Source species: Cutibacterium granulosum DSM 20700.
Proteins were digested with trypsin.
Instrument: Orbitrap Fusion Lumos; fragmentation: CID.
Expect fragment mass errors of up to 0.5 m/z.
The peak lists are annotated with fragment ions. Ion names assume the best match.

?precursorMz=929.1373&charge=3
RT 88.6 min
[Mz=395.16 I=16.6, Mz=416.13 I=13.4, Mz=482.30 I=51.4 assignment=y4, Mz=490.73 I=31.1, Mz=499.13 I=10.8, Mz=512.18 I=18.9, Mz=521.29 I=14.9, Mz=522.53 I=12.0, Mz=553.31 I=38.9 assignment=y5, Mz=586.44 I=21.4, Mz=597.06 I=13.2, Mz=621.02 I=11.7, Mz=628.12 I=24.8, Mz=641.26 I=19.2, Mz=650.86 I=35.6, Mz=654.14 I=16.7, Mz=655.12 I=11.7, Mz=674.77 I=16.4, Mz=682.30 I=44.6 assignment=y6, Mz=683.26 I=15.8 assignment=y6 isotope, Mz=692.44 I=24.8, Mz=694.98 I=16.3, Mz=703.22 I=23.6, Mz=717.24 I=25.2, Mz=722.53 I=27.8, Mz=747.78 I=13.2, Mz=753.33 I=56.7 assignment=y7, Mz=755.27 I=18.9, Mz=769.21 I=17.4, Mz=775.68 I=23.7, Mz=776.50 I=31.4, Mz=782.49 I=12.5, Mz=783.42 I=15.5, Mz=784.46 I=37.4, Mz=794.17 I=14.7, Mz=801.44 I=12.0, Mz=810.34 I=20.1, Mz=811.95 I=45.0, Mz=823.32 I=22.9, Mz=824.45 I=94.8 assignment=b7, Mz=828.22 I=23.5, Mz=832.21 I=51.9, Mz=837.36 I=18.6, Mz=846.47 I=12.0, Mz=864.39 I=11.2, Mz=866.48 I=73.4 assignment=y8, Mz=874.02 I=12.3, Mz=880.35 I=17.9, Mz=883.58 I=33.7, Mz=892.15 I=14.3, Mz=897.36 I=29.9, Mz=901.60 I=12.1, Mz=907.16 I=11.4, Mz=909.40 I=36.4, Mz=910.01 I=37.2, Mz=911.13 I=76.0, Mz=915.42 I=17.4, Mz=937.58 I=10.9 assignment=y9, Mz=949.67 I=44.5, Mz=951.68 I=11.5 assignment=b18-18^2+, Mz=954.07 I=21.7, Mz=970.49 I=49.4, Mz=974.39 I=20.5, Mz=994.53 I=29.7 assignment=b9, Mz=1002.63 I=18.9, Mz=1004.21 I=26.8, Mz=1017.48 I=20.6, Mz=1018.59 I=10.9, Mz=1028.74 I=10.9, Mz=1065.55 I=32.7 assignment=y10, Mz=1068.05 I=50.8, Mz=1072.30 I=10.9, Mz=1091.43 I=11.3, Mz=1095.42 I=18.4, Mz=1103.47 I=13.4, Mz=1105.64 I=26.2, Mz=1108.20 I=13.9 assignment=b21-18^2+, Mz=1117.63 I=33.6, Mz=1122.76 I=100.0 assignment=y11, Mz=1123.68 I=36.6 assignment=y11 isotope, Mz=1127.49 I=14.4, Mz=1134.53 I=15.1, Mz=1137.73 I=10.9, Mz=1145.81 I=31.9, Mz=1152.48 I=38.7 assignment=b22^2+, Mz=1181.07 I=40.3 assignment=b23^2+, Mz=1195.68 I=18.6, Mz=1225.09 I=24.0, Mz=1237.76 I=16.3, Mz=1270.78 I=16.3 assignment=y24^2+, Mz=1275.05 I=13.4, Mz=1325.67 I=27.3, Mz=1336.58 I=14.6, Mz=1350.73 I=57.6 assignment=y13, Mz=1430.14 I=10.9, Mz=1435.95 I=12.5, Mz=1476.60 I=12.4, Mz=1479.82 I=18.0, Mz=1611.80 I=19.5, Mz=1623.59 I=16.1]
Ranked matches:
* MNVNHLDAVTLVQDLGQALAEAGYDK [99%]
PTMs: none
Calculated monoisotopic mass: 2784.3752 Da
Matched intensity: 30%
Cleavages seen: 13 of 25
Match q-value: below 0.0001
From protein: Triosephosphate isomerase (tpiA, U1GGV1)
Protein positions: 13-38
Measured neutral mass: 2784.390 Da
Order taken from the database: M1-N2, V3-D7, A8-V9, T10-Q13, D14-L15, Y24-K26